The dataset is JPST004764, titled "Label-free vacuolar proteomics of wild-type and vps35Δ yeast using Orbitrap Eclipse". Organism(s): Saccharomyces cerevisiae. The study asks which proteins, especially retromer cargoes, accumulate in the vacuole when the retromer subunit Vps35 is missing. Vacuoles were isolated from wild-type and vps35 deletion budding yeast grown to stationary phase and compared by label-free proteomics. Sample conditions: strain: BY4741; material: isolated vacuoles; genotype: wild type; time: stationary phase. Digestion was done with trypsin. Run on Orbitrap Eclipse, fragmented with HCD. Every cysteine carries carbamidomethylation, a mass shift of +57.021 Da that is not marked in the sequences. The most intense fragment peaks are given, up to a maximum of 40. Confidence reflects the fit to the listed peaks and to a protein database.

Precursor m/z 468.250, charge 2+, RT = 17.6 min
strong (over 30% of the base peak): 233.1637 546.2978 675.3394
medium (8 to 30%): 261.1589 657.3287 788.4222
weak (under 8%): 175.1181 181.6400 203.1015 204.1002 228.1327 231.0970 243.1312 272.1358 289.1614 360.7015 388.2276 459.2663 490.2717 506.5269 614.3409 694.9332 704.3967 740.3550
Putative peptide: FIESAVNR
Match confidence: 0.99
Alternative assignments: none close
Modified residues: none; Elemental formula: C41H66N12O13; Calculated mass: 934.4872 Da; Intensity explained: 85%; Bond coverage: 7 of 7; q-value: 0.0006; Source protein: Intermembrane lipid transfer protein VPS13 (VPS13, Q07878); Taxon: Saccharomyces cerevisiae; Precursor neutral mass: 934.485 Da; Residues whose order the peaks leave open: none
Peak assignments:
675.3394  y6
233.1637  a2
546.2978  y5
657.3287  y6-H2O
261.1589  b2
788.4222  y7
459.2663  y4
388.2276  y3
175.1181  y1
289.1614  y2
272.1358  y2-NH3
243.1312  IE internal